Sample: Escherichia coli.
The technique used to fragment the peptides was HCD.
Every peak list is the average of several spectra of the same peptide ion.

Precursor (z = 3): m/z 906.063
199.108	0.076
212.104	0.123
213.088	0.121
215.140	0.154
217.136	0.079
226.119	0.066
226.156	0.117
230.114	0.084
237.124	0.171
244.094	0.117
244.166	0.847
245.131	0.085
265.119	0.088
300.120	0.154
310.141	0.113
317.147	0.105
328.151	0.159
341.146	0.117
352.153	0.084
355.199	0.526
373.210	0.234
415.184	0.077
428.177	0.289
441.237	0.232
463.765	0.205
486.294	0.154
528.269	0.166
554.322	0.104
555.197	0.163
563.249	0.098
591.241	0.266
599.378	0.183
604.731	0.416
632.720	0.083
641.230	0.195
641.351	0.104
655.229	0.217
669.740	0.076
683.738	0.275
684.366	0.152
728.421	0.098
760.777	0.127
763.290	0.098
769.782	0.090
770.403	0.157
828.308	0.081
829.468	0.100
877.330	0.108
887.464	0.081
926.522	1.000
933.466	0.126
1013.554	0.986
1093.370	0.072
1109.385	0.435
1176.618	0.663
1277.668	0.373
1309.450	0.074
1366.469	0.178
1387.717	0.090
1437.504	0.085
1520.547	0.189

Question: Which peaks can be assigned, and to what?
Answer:
  244.166 y2 +PK
  373.210 y3 +E
  486.294 y4 +I
  599.378 y5 +L
  728.421 y6 +E
  829.468 y7 +T
  926.522 y8 +P
  463.765 y8^2
  1013.554 y9 +S
  1176.618 y10 +Y
  1277.668 y11 +T
  300.120 b3 +SPD
  428.177 b4 +Q
  591.241 b5 +Y
  763.290 b7 +GD
  877.330 b8 +N
  1109.385 b10 +CE
  226.156 y2-H2O
  355.199 y3-H2O
  1387.717 y13-H2O
  563.249 a5
  199.108 internal PT
  212.104 internal GAT-H2O
  213.088 internal PD
  230.114 internal GAT
  237.124 internal TY-CO
  244.094 internal DQ
  265.119 internal TY
  310.141 internal PTE-H2O
  328.151 internal PTE
  341.146 internal PDQ
  352.153 internal TYS
  415.184 internal SPTE
  441.237 internal PTEL
  554.322 internal PTELI

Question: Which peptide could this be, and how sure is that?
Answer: SPDQYGDNCEVCGATYSPTELIEPK, firm

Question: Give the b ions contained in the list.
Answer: b3, b4, b5, b7, b8 and b10.

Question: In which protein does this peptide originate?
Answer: Methionine--tRNA ligase (metG, P00959), residues 151 to 175.

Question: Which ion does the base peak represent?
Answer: That's y8 at m/z 926.522, in other words the last 8 residues (PTELIEPK), charge 1+.

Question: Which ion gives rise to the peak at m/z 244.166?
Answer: Ion: y2. m/z: 244.166. Corresponds to the last 2 residues (PK), charge 1+.